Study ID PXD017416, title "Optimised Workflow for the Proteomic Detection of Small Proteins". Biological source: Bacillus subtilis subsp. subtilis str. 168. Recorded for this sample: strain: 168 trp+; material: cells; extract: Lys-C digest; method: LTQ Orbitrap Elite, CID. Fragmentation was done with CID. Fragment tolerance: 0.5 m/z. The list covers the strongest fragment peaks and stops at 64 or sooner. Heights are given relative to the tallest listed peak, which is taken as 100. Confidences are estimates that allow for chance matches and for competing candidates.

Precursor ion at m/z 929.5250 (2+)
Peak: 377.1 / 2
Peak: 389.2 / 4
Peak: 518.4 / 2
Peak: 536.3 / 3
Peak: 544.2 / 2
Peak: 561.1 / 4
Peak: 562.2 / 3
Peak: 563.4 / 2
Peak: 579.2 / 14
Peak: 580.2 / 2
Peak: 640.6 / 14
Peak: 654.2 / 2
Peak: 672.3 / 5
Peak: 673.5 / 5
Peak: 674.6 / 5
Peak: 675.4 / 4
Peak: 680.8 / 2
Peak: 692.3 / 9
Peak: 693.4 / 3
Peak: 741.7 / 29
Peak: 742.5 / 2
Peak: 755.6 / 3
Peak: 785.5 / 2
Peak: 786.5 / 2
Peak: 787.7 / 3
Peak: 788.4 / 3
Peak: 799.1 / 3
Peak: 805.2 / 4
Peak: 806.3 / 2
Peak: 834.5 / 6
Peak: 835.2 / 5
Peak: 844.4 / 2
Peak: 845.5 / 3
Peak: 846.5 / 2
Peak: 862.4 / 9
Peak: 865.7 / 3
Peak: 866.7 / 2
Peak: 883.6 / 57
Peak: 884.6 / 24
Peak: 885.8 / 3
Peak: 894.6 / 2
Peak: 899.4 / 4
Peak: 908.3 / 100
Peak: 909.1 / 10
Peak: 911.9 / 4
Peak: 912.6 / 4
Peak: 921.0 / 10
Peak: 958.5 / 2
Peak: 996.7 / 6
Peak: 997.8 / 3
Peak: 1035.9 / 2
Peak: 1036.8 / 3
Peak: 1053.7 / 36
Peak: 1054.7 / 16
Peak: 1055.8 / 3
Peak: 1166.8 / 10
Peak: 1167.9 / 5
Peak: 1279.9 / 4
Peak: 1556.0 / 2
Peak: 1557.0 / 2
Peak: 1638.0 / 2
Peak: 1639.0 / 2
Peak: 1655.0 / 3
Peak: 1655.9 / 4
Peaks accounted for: {"377.1": "b3+", "561.1": "b5-H2O+", "579.2": "b5+", "580.2": "b5+ isotope", "640.6": "y12++", "673.5": "y6+", "692.3": "b6+", "693.4": "b6+ isotope", "741.7": "y14++", "786.5": "y7+", "788.4": "b7-NH3+", "799.1": "y15++", "844.4": "b8-H2O+", "845.5": "b8-NH3+", "862.4": "b8+", "865.7": "y8-H2O+", "883.6": "y8+", "884.6": "y8+ isotope", "996.7": "y9+", "997.8": "y9+ isotope", "1036.8": "y10-NH3+", "1053.7": "y10+", "1054.7": "y10+ isotope", "1166.8": "y11+", "1167.9": "y11+ isotope", "1279.9": "y12+", "1556.0": "b14+", "1557.0": "b14+ isotope", "1638.0": "b15-NH3+", "1639.0": "b15-NH3+ isotope", "1655.0": "b15+"}
Sequences that fit:
1) [Carbamyl]-FADSDLIGLPIRITVGK (confidence 0.70)